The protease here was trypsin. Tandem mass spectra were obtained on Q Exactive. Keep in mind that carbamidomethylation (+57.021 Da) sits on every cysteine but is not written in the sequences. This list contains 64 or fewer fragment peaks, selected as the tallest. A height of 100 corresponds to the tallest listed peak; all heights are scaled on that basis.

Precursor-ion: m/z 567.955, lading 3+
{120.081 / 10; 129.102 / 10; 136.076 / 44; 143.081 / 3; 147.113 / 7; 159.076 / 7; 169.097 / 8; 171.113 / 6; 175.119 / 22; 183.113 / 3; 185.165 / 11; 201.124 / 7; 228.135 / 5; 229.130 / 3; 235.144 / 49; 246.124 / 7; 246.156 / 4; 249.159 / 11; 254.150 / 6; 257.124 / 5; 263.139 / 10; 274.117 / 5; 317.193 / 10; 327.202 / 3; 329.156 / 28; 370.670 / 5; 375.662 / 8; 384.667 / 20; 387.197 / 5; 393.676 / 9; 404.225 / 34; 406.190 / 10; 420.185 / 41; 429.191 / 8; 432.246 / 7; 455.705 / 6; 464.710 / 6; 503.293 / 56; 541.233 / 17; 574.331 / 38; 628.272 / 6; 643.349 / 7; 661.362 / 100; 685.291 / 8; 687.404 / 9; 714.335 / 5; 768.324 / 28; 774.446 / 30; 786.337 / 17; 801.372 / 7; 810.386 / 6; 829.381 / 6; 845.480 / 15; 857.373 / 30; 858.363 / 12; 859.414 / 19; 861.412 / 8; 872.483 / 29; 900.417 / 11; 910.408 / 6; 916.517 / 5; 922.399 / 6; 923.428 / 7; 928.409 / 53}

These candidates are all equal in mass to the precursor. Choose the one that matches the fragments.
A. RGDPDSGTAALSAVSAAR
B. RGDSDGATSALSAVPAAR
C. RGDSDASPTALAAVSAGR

Candidate A. Matched fragment ions of the b and y series: 20 for A, 4 for B and 5 for C.

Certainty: 99%
What each peak is:
143.081 AA internal
159.076 GT internal
171.113 AV internal
175.119 y(1)
183.113 LS-H2O internal
201.124 LS internal
229.130 y(2)-NH3
246.156 y(2)
317.193 y(3)
329.156 b(3)
384.667 b(8)-H2O++
387.197 y(4)-NH3
393.676 b(8)++
404.225 y(4)
420.185 b(9)-H2O++
429.191 b(9)++
455.705 b(10)-H2O++
464.710 b(10)++
503.293 y(5)
541.233 b(5)
574.331 y(6)
628.272 b(6)
643.349 y(7)-H2O
661.362 y(7)
685.291 b(7)
768.324 b(8)-H2O
774.446 y(8)
786.337 b(8)
829.381 a(9)
845.480 y(9)
857.373 b(9)
858.363 b(9) isotope
900.417 a(10)
910.408 b(10)-H2O
916.517 y(10)
928.409 b(10)